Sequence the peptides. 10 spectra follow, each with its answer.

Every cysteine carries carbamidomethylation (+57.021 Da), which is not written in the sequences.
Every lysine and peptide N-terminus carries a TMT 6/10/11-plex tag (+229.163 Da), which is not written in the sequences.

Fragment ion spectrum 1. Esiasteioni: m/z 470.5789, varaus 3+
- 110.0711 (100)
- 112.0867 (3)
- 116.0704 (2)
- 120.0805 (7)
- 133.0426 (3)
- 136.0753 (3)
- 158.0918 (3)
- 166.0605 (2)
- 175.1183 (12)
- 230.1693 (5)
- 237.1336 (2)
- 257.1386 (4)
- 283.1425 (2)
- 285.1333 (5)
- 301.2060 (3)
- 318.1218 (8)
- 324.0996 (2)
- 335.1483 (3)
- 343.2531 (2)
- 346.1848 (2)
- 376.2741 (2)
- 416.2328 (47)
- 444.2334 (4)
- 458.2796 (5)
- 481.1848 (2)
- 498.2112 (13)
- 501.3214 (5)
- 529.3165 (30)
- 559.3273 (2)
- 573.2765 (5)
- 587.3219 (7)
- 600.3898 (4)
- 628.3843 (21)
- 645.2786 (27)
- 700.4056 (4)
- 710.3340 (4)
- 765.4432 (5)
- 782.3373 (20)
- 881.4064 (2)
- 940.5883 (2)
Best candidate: ADIVHFYCR
ID confidence: near certain, 99%
Precursor error: +1.7 ppm | Share of listed intensity explained: 89% | Source protein: CLIC N-terminal domain-containing protein (NEMVEDRAFT_v1g242968, A7S5C0) | Measured neutral mass: 1408.715 Da
Assigned peaks: H immonium = 110.0711, R-NH3 immonium = 112.0867, F immonium = 120.0805, C(cam) immonium = 133.0426, Y immonium = 136.0753, y1-NH3+ = 158.0918, y1+ = 175.1183, intact tag = 230.1693, internal VH = 237.1336, internal HF-CO = 257.1386, internal HF = 285.1333, b1+ = 301.2060, y2-NH3+ = 318.1218, internal YC = 324.0996, y2+ = 335.1483, b2+ = 416.2328, y3-NH3+ = 481.1848, y3+ = 498.2112, a3+ = 501.3214, b3+ = 529.3165, a4+ = 600.3898, b4+ = 628.3843, y4+ = 645.2786, b5+ = 765.4432, y5+ = 782.3373, y6+ = 881.4064

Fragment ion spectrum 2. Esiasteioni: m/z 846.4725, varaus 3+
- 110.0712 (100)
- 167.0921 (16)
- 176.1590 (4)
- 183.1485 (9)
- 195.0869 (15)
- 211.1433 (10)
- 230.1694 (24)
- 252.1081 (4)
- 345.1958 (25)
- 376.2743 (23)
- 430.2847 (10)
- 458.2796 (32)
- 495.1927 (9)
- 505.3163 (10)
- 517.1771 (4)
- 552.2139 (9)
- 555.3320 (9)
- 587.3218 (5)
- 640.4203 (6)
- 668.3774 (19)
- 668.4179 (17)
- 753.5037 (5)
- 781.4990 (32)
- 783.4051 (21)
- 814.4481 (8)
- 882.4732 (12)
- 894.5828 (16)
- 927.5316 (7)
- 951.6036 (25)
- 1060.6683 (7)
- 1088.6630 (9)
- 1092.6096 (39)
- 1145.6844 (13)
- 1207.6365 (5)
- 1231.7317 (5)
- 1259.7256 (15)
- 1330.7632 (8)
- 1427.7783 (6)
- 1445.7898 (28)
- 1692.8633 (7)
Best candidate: DIPILLGHGNADPLVDYEK
ID confidence: near certain, 99%
Precursor error: +0.5 ppm | Share of listed intensity explained: 92% | Source protein: palmitoyl-protein hydrolase (NEMVEDRAFT_v1g230518, A7SM87) | Measured neutral mass: 2536.396 Da
Assigned peaks: H immonium = 110.0712, internal GH-CO = 167.0921, internal IP-CO = 183.1485, internal GH = 195.0869, internal IP = 211.1433, intact tag = 230.1694, internal GHG = 252.1081, b1+ = 345.1958, y1+ = 376.2743, a2+ = 430.2847, b2+ = 458.2796, y2+ = 505.3163, b3+ = 555.3320, a4+ = 640.4203, y3+ = 668.3774, b4+ = 668.4179, a5+ = 753.5037, b5+ = 781.4990, y4+ = 783.4051, y5+ = 882.4732, b6+ = 894.5828, b7+ = 951.6036, a8+ = 1060.6683, b8+ = 1088.6630, y7+ = 1092.6096, b9+ = 1145.6844, y8+ = 1207.6365, a10+ = 1231.7317, b10+ = 1259.7256, b11+ = 1330.7632, b12-H2O+ = 1427.7783, b12+ = 1445.7898

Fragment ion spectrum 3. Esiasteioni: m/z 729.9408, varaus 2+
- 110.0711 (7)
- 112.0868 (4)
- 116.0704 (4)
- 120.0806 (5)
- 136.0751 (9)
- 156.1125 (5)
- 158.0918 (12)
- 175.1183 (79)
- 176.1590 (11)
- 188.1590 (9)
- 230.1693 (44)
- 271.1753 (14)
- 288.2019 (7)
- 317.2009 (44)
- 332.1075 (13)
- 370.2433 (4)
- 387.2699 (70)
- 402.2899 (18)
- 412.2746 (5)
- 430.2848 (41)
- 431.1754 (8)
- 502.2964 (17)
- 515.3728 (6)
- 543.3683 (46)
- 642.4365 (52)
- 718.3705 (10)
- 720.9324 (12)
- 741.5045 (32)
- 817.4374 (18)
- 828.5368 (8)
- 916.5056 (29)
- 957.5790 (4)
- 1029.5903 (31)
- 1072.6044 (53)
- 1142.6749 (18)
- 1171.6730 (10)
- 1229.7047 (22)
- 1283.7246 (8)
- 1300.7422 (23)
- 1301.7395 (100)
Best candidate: SIIVVSEDVLR
ID confidence: near certain, 99%
Precursor error: +1.0 ppm | Share of listed intensity explained: 78% | Source protein: ubiquitinyl hydrolase 1 (NEMVEDRAFT_v1g42384, A7SBT0) | Measured neutral mass: 1457.867 Da
Assigned peaks: R-NH3 immonium = 112.0868, y1-NH3+ = 158.0918, y1+ = 175.1183, intact tag = 230.1693, y2-NH3+ = 271.1753, y2+ = 288.2019, b1+ = 317.2009, internal SED = 332.1075, y3-NH3+ = 370.2433, y3+ = 387.2699, a2+ = 402.2899, b2-H2O+ = 412.2746, b2+ = 430.2848, internal VSED = 431.1754, y4+ = 502.2964, a3+ = 515.3728, b3+ = 543.3683, b4+ = 642.4365, y6+ = 718.3705, precursor-H2O++ = 720.9324, b5+ = 741.5045, y7+ = 817.4374, b6+ = 828.5368, y8+ = 916.5056, b7+ = 957.5790, y9+ = 1029.5903, b8+ = 1072.6044, y10+ = 1142.6749, b9+ = 1171.6730

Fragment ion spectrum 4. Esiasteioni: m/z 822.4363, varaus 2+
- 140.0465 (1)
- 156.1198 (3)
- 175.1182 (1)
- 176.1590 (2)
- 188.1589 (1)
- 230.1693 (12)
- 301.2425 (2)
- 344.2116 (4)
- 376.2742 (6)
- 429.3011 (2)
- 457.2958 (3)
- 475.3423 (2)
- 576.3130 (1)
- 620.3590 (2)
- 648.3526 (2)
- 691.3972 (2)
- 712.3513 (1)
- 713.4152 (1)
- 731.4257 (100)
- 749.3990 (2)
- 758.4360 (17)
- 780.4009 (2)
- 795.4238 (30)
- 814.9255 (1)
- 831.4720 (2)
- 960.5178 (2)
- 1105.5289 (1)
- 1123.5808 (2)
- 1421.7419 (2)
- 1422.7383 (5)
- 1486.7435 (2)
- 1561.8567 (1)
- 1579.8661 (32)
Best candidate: NLYEGM[Oxidation]SEVK
ID confidence: very likely, 90%
Precursor error: -3.7 ppm | Share of listed intensity explained: 16% | Source protein: Uncharacterized protein (NEMVEDRAFT_v1g243995, A7SAL8) | Measured neutral mass: 1642.858 Da
Assigned peaks: intact tag = 230.1693, b1+ = 344.2116, y1+ = 376.2742, a2+ = 429.3011, b2+ = 457.2958, y2+ = 475.3423, b3+ = 620.3590, b4+ = 749.3990, y6-CH4SO+ = 831.4720, y7-CH4SO+ = 960.5178, b8-CH4SO+ = 1105.5289, y8-CH4SO+ = 1123.5808

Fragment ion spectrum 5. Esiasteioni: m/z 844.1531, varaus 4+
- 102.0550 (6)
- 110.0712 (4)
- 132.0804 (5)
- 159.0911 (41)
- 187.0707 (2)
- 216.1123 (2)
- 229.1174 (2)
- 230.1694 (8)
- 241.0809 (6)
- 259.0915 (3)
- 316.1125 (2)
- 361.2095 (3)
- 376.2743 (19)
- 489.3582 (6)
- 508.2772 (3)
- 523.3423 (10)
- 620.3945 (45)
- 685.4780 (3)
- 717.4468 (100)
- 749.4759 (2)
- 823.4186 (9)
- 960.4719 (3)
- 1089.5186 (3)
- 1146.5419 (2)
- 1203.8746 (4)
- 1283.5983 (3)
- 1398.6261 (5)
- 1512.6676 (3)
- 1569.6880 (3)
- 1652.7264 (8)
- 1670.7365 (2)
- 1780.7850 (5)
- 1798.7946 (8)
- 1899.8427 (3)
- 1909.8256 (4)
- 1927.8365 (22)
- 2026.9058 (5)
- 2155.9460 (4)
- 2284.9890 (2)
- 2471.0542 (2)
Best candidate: MFISDHEGHDNGTQEVEEEGWPPFK
ID confidence: near certain, 99%
Precursor error: +2.1 ppm | Share of listed intensity explained: 94% | Source protein: Lethal giant larvae homologue 2 domain-containing protein (NEMVEDRAFT_v1g85009, A7RKR7) | Measured neutral mass: 3372.583 Da
Assigned peaks: E immonium = 102.0550, H immonium = 110.0712, W immonium = 159.0911, internal EG = 187.0707, internal EV = 229.1174, intact tag = 230.1694, internal EE-H2O = 241.0809, internal EE = 259.0915, internal EEG = 316.1125, b1+ = 361.2095, y1+ = 376.2743, b2+ = 508.2772, y2+ = 523.3423, y3+ = 620.3945, y4+ = 717.4468, b5+ = 823.4186, b6+ = 960.4719, b7+ = 1089.5186, b8+ = 1146.5419, b9+ = 1283.5983, b10+ = 1398.6261, b11+ = 1512.6676, b12+ = 1569.6880, b13-H2O+ = 1652.7264, b13+ = 1670.7365, b14-H2O+ = 1780.7850, b14+ = 1798.7946, a15+ = 1899.8427, b15-H2O+ = 1909.8256, b15+ = 1927.8365, b16+ = 2026.9058, b17+ = 2155.9460, b18+ = 2284.9890, b20+ = 2471.0542

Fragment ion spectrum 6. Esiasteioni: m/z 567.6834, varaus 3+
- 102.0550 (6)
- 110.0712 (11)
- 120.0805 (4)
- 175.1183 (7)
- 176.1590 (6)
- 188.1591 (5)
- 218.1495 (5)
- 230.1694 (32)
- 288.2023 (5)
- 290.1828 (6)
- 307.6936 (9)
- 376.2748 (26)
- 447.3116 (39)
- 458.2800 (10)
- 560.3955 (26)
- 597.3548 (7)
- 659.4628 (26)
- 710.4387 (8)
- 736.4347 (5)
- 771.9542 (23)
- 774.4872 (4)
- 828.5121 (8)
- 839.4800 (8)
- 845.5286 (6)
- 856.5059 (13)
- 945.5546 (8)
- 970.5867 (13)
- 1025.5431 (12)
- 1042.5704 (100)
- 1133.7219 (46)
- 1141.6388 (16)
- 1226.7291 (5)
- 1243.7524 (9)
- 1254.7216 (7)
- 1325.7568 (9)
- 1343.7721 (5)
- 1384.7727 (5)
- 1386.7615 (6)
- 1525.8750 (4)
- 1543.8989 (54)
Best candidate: IDRLEADVLAK
ID confidence: near certain, 99%
Precursor error: +2.7 ppm | Share of listed intensity explained: 64% | Measured neutral mass: 1700.028 Da
Assigned peaks: E immonium = 102.0550, intact tag = 230.1694, b3++ = 307.6936, y1+ = 376.2748, y2+ = 447.3116, b2+ = 458.2800, y3+ = 560.3955, b3-NH3+ = 597.3548, y4+ = 659.4628, b4-NH3+ = 710.4387, y5+ = 774.4872, a5+ = 828.5121, b5-NH3+ = 839.4800, y6+ = 845.5286, b5+ = 856.5059, b7-NH3+ = 1025.5431, b7+ = 1042.5704, b8+ = 1141.6388, y9-NH3+ = 1226.7291, y9+ = 1243.7524, b9+ = 1254.7216, b10+ = 1325.7568

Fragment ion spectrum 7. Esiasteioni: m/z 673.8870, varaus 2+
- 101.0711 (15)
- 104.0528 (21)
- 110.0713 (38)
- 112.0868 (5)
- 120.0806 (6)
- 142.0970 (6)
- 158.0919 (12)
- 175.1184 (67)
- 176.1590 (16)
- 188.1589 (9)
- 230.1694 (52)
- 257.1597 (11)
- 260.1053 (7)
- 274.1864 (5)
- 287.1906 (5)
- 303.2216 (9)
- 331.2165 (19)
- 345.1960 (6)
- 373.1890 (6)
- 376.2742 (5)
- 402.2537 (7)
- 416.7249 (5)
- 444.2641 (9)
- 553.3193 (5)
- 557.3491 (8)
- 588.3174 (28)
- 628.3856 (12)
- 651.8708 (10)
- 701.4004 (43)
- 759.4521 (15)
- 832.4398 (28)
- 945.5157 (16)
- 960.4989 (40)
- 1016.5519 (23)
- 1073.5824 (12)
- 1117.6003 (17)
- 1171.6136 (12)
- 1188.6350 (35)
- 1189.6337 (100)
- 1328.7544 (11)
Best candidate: TAGELMQIVR
ID confidence: near certain, 99%
Precursor error: +0.3 ppm | Share of listed intensity explained: 58% | Source protein: Translation initiation factor eIF2B subunit beta (NEMVEDRAFT_v1g240614, A7RTR4) | Measured neutral mass: 1345.759 Da
Assigned peaks: Q immonium = 101.0711, M immonium = 104.0528, R-NH3 immonium = 112.0868, y1-NH3+ = 158.0919, y1+ = 175.1184, intact tag = 230.1694, y2-NH3+ = 257.1597, internal MQ = 260.1053, y2+ = 274.1864, a1+ = 303.2216, b1+ = 331.2165, internal LMQ = 373.1890, b2+ = 402.2537, b4+ = 588.3174, b5+ = 701.4004, y6+ = 759.4521, b6+ = 832.4398, y8+ = 945.5157, b7+ = 960.4989, y9+ = 1016.5519, b8+ = 1073.5824

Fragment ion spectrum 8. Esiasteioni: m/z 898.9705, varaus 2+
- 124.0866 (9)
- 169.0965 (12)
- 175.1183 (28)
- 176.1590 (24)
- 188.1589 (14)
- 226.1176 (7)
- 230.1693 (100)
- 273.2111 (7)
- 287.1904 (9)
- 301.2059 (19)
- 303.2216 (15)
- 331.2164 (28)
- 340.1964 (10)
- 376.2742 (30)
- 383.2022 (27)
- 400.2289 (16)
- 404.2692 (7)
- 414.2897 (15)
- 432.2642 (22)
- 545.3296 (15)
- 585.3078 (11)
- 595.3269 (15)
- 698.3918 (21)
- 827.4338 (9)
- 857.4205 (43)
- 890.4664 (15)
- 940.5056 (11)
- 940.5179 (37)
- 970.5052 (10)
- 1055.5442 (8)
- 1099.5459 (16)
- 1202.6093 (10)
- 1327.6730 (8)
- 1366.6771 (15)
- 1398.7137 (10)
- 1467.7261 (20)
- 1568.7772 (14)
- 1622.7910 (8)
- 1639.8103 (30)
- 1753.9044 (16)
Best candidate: TTYFDIEIGGAPAGR
ID confidence: near certain, 99%
Precursor error: -2.4 ppm | Share of listed intensity explained: 60% | Source protein: Peptidyl-prolyl cis-trans isomerase (NEMVEDRAFT_v1g237586, A7SXN2) | Measured neutral mass: 1795.926 Da
Assigned peaks: internal AP = 169.0965, y1+ = 175.1183, internal GAP = 226.1176, intact tag = 230.1693, a1+ = 303.2216, b1+ = 331.2164, y4-NH3+ = 383.2022, y4+ = 400.2289, a2+ = 404.2692, b2+ = 432.2642, y7+ = 585.3078, b3+ = 595.3269, y8+ = 698.3918, y9+ = 827.4338, b5+ = 857.4205, y10+ = 940.5179, b6+ = 970.5052, y11+ = 1055.5442, b7+ = 1099.5459, y12+ = 1202.6093

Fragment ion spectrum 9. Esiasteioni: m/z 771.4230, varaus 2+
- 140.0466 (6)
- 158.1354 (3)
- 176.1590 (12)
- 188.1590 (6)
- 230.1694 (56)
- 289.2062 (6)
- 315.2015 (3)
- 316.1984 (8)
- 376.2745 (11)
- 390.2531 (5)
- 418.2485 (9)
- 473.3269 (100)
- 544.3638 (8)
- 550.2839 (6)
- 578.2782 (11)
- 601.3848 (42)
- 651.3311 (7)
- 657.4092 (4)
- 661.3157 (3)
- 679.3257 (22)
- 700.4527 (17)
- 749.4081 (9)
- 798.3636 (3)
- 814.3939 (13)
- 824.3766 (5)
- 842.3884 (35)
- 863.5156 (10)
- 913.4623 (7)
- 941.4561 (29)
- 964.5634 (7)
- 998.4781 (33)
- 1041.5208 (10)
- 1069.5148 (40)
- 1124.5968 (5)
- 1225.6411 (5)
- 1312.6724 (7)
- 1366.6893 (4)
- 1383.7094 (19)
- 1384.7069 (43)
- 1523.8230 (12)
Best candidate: STCTYVGAPK
ID confidence: near certain, 99%
Precursor error: -0.7 ppm | Share of listed intensity explained: 78% | Source protein: GMP reductase (NEMVEDRAFT_v1g111108, A7SAK8) | Measured neutral mass: 1540.831 Da
Assigned peaks: intact tag = 230.1694, a1+ = 289.2062, y1+ = 376.2745, a2+ = 390.2531, b2+ = 418.2485, y2+ = 473.3269, y3+ = 544.3638, a3+ = 550.2839, b3+ = 578.2782, y4+ = 601.3848, a4+ = 651.3311, b4-H2O+ = 661.3157, b4+ = 679.3257, y5+ = 700.4527, a5+ = 814.3939, b5-H2O+ = 824.3766, b5+ = 842.3884, y6+ = 863.5156, a6+ = 913.4623, b6+ = 941.4561, y7+ = 964.5634, b7+ = 998.4781, a8+ = 1041.5208, b8+ = 1069.5148, y8+ = 1124.5968, y9+ = 1225.6411

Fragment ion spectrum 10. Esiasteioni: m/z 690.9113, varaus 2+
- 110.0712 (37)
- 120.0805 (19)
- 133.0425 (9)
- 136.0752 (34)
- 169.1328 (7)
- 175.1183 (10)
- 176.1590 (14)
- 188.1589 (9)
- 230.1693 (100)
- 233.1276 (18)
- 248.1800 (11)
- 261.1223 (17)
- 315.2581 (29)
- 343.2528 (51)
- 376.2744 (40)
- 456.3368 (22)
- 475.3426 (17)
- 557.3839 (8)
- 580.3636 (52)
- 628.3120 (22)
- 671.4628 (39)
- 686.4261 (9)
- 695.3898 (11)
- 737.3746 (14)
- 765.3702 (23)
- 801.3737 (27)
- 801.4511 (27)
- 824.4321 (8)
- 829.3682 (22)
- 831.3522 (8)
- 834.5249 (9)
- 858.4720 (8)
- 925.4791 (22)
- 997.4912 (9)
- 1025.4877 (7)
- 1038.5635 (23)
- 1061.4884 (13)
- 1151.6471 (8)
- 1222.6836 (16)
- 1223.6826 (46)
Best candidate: IITEDGFK
ID confidence: near certain, 99%
Precursor error: +1.0 ppm | Share of listed intensity explained: 49% | Source protein: EF-hand domain-containing protein (NEMVEDRAFT_v1g174876, A7SVT7) | Measured neutral mass: 1379.808 Da
Assigned peaks: F immonium = 120.0805, intact tag = 230.1693, a1+ = 315.2581, b1+ = 343.2528, y1+ = 376.2744, b2+ = 456.3368, b3+ = 557.3839, y3+ = 580.3636, b4+ = 686.4261, y4+ = 695.3898, b5+ = 801.4511, y5+ = 824.4321, b6+ = 858.4720, y6+ = 925.4791, y7+ = 1038.5635

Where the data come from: The origin of the sample is Nematostella vectensis. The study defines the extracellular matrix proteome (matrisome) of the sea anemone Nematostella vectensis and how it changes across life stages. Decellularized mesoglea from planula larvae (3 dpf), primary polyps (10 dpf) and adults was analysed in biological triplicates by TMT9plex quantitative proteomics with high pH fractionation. The digesting enzyme was trypsin. Note that the instrument was Q Exactive.